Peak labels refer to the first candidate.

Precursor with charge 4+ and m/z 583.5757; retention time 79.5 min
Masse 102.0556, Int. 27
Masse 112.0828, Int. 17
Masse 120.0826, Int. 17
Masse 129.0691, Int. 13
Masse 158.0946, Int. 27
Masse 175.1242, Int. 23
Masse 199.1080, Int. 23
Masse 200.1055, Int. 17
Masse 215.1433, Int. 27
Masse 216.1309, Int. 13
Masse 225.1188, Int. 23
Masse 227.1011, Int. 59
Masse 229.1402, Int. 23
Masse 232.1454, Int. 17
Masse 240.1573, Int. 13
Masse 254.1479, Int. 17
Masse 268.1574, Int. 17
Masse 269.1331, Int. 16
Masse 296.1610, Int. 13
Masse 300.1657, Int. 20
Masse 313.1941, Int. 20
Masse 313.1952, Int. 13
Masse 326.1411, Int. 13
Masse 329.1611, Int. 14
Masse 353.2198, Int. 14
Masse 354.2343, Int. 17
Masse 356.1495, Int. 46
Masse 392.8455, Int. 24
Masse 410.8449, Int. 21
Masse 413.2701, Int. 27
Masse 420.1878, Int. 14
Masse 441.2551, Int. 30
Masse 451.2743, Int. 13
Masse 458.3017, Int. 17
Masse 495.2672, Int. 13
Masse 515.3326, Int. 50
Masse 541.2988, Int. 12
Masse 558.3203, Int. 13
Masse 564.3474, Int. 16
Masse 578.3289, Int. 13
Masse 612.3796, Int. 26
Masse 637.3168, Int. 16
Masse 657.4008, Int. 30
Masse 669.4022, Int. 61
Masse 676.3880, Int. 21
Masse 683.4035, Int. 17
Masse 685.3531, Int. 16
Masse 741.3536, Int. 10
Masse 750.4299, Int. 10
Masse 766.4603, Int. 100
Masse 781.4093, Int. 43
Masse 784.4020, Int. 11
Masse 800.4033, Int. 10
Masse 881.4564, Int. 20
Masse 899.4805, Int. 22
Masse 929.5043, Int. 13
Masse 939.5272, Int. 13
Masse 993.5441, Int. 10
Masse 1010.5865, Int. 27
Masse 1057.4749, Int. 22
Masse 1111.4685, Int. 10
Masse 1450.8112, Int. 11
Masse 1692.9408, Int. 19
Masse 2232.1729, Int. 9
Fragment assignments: 458.3017 [y4], 515.3326 [y5 +G], 612.3796 [y6 +P], 669.4022 [y7 +G], 766.4603 [y8 +P], 1010.5865 [y10 +PF], 676.3880 [y13^2 +GRQ], 1450.8112 [y14 +V], 1692.9408 [y16 +EI], 881.4564 [b8], 158.0946 [y1-17], 993.5441 [y10-17], 102.0556 [a1], 215.1433 [a2], 313.1952 [internal VGR], 441.2551 [internal VGRQ], 120.0826 [immonium F]
Peptide matches:
1. ELGLPEEIVGRQPFPGPGLGIR (fairly high, 90%)
PTMs: none; Backbone bonds with an ion: 9 of 21; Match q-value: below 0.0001; From protein: GMP synthase [glutamine-hydrolyzing] (guaA, Q8NSR1); Protein positions: 387-408; Protein's organism: Corynebacterium glutamicum; Order taken from the database: E1-E6, E7-I8, G10-Q12, P13-F14, L19-R22

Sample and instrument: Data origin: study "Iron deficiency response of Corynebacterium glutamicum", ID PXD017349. Organism: Corynebacterium glutamicum ATCC 13032. The sample: strain: ATCC 13032; genotype: wild type; material: cells; medium: glucose minimal medium; time: late exponential phase; treatment: regular iron; dose: 36 µM iron. Proteolysis: trypsin. Measurements were performed with TripleTOF 6600 as the instrument.